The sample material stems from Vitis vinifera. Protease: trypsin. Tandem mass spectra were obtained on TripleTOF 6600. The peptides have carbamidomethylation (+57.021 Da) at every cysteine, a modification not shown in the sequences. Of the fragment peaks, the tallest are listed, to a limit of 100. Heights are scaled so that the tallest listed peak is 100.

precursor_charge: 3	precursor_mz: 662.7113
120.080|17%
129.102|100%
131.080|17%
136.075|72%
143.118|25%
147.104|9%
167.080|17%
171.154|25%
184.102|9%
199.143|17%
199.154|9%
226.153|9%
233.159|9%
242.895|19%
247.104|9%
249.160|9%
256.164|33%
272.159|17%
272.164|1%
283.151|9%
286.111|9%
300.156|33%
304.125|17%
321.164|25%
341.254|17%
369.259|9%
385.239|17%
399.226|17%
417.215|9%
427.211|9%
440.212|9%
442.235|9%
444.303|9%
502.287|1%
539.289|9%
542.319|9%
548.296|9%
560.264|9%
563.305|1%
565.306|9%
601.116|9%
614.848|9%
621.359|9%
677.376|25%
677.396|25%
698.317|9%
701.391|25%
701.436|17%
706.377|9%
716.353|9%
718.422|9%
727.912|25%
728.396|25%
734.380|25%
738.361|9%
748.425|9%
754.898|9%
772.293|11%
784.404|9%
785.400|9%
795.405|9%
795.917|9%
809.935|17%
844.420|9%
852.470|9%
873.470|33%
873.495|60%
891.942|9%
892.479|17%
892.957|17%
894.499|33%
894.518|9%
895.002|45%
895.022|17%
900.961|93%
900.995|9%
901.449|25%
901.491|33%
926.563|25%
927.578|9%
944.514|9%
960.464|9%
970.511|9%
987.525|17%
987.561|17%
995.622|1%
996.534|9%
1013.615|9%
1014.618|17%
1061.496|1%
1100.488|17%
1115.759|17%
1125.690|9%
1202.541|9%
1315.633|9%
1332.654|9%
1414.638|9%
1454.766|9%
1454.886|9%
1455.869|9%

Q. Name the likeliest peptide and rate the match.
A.
* VVGIYPEIKNPVFINQR [very high, 99%]

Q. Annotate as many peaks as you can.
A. 136.075 immonium Y, 873.495 y(7), 895.002 y(15)^2+ M+1, 256.164 b(3), 894.499 y(15)^2+, 171.154 a(2), 677.376 y(5), 727.912 y(12)^2+, 120.080 immonium F, 199.143 b(2), 341.254 a(4), 987.525 y(8), 369.259 b(4), 417.215 y(3), 548.296 b(10)-18^2+, 614.848 y(10)^2+, 970.511 y(8)-17, 1454.766 y(12)

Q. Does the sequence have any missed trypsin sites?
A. 1 (after K9).